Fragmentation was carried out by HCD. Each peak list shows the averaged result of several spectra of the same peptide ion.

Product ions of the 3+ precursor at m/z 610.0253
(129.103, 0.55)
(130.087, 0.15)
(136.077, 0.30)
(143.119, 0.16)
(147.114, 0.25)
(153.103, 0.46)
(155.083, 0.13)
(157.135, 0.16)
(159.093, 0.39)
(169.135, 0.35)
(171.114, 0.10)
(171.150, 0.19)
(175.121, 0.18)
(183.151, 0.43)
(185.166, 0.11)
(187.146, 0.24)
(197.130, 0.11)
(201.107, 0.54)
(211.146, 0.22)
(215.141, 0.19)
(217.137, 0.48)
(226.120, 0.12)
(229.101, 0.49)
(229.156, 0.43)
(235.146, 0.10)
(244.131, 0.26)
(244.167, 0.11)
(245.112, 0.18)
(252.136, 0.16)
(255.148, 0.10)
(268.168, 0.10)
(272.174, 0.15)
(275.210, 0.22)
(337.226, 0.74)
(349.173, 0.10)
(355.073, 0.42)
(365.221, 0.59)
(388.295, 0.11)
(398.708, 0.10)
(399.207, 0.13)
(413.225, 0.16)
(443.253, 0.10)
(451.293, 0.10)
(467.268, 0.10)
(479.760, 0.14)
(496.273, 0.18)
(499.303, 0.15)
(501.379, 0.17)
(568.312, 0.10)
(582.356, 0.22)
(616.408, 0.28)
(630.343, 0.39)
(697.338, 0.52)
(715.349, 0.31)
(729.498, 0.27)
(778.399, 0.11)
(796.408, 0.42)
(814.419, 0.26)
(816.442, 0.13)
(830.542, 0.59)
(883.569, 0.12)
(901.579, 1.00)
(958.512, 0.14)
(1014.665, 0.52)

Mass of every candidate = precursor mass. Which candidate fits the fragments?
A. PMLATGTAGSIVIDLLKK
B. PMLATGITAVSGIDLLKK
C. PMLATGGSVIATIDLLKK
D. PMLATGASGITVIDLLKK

Best fit: C

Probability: 0.99
Peak assignments: 129.103 = y1-18; 130.087 = y1-17; 147.114 = y1; 187.146 = internal TI-28; 197.130 = internal TI-18; 201.107 = a2; 215.141 = internal TI; 226.120 = internal GSV-18; 229.101 = b2; 244.131 = internal GSV; 275.210 = y2; 388.295 = y3; 413.225 = b4; 443.253 = internal TIDL; 451.293 = y8(2+); 501.379 = y4; 616.408 = y5; 697.338 = b8-18; 715.349 = b8; 729.498 = y6; 796.408 = b9-18; 814.419 = b9; 830.542 = y7; 883.569 = y8-18; 901.579 = y8; 1014.665 = y9